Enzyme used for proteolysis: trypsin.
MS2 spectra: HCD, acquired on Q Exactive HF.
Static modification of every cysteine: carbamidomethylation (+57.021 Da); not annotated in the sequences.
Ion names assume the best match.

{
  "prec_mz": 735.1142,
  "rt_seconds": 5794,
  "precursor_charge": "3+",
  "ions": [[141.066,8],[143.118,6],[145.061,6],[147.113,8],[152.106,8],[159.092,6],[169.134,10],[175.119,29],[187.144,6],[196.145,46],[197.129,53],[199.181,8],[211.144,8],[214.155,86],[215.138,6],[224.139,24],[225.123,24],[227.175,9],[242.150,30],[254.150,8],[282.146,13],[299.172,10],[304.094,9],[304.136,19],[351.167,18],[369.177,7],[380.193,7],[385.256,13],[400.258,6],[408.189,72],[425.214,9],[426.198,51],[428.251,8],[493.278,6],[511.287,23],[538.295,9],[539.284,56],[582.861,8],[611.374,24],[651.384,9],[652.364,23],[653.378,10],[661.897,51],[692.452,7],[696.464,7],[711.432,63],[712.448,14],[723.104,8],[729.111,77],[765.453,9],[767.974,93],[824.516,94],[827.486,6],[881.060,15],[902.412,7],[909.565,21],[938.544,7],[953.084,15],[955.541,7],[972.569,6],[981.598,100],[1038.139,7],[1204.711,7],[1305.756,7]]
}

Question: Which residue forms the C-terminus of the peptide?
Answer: R (arginine).

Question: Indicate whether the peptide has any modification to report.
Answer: No, none to report.

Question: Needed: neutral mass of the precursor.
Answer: First m/z − 1.00728, then × 3: 2202.321 Da.

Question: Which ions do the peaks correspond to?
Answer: 175.12 y1, 385.26 y3, 582.86 y10^2, 611.37 y11^2, 661.90 y12^2, 711.43 y13^2, 767.97 y14^2, 824.52 y15^2, 881.06 y16^2, 909.57 y17^2, 953.08 y18^2, 981.60 y19^2, 1038.14 y20^2, 242.15 b2, 299.17 b3, 1204.71 y11-17, 1305.76 y12-17, 224.14 b2-18, 225.12 b2-17, 282.15 b3-17, 369.18 b4-17, 425.21 b5-18, 426.20 b5-17, 538.30 b6-18, 539.28 b6-17, 651.38 b7-18, 652.36 b7-17, 765.45 b8-17, 214.16 a2, 729.11 precursor-18^3, 145.06 internal-GS, 169.13 internal-VP-28, 197.13 internal-VP, 199.18 internal-LL-28, 211.14 internal-PL, 227.18 internal-LL, 428.25 internal-LSLN

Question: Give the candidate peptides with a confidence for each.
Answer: QLGSGLLLVTGPLSLNRVPLR
Match confidence: 99%

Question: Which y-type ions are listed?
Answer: y1, y3, y10, y11, y12, y13, y14, y15, y16, y17, y18, y19 and y20.

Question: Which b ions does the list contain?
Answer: b2 and b3.

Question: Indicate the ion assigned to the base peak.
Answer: The ion at m/z 981.598 is y19^2, corresponding to the last 19 residues (GSGLLLVTGPLSLNRVPLR), charge 2+.